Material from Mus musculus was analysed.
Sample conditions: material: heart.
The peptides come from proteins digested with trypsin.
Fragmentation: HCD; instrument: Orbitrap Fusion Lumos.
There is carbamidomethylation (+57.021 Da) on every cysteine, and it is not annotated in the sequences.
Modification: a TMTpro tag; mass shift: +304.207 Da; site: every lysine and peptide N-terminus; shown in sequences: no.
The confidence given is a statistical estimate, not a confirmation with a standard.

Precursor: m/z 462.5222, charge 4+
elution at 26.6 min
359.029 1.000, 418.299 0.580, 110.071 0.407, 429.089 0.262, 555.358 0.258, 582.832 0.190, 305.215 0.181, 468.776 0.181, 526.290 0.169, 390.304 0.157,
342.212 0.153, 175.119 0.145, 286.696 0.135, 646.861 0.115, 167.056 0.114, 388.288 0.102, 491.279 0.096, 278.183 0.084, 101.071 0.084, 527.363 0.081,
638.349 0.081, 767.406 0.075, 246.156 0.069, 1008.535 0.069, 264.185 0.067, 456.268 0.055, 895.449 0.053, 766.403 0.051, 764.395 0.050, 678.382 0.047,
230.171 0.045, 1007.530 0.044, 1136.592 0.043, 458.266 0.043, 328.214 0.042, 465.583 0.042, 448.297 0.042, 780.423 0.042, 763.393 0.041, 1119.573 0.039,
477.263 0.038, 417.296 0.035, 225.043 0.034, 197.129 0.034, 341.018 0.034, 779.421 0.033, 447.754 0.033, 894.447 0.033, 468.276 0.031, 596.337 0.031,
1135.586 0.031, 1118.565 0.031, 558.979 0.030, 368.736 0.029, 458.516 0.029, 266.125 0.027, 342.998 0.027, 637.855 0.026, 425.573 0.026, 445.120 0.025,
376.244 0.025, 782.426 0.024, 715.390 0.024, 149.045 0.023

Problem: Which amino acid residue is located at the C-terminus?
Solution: R (arginine).

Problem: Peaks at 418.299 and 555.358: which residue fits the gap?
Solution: Peak-to-peak difference 137.059; matches histidine (H), residue mass 137.059.

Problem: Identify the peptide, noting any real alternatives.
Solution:
* LHQLDAEKER [secure]

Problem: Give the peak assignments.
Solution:
175.119,y1 +R
368.736,y3 2+ +KE
246.156,y3 3+
468.776,y5 2+ +AE
526.290,y6 2+ +D
582.832,y7 2+ +L
646.861,y8 2+ +Q
715.390,y9 2+ +H
477.263,y9 3+
418.299,b1 +L
555.358,b2 +H
278.183,b2 2+
342.212,b3 2+ +Q
456.268,b5 2+ +LD
637.855,y8-H2O 2+
638.349,y8-NH3 2+
447.754,b5-NH3 2+
390.304,a1
527.363,a2
458.266,precursor-NH3 4+
266.125,int. HQ
101.071,immonium Q
110.071,immonium H
305.215,whole tag
458.516,precursor-NH3 4+ M+1

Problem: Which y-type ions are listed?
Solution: y1, y3, y5, y6, y7, y8 and y9.

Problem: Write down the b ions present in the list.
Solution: b1, b2, b3 and b5.

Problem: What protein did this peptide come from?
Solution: Tripeptidyl-peptidase 2 (Tpp2, Q64514), residues 1073 to 1082.